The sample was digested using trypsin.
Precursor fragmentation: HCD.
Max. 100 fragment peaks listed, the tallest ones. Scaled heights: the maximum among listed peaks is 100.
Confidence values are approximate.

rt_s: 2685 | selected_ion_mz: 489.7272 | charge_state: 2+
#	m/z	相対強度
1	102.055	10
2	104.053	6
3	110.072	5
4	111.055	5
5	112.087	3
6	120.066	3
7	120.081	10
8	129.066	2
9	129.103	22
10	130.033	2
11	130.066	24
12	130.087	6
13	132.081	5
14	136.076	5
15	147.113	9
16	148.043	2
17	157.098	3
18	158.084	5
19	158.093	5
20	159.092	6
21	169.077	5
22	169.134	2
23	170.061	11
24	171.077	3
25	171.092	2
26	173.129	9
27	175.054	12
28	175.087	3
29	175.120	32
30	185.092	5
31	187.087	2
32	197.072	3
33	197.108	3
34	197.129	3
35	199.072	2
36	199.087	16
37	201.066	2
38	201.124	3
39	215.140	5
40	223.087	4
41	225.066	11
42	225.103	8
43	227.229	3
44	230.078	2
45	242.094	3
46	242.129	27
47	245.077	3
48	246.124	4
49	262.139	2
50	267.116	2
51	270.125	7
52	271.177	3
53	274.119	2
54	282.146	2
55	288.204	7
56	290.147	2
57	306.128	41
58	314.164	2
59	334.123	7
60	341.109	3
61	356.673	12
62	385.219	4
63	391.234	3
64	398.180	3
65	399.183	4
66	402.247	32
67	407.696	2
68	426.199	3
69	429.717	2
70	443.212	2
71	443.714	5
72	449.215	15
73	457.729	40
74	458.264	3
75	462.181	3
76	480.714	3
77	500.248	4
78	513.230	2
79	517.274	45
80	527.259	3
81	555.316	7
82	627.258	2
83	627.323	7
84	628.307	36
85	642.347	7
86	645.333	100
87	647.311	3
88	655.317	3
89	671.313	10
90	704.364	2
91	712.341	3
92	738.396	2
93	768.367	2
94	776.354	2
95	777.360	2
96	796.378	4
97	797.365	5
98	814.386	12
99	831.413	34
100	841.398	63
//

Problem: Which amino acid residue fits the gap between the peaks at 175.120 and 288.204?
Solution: Spacing 113.084 -> leucine or isoleucine (L/I), residue mass 113.084.

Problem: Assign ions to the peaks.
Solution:
175.120,y(1) +R
288.204,y(2) +L
402.247,y(3) +N
517.274,y(4) +D
645.333,y(5) +Q
831.413,y(6) +W
334.123,b(2) +M[+15.9949]W
462.181,b(3) +Q
158.093,y(1)-NH3
271.177,y(2)-NH3
385.219,y(3)-NH3
500.248,y(4)-NH3
627.323,y(5)-H2O
628.307,y(5)-NH3
314.164,y(5)-H2O^2+
814.386,y(6)-NH3
407.696,y(6)-NH3^2+
270.125,b(2)-CH4SO
398.180,b(3)-CH4SO
627.258,b(5)-CH4SO
306.128,a(2)
457.729,parent-CH4SO^2+
230.078,internal DN
104.053,Imm-M
112.087,Imm-R-NH3
159.092,Imm-W

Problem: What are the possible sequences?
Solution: M[+15.9949]WQDNLR
Probability correct: 0.99

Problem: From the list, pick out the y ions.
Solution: y1, y2, y3, y4, y5 and y6.

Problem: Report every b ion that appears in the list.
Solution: b2 and b3.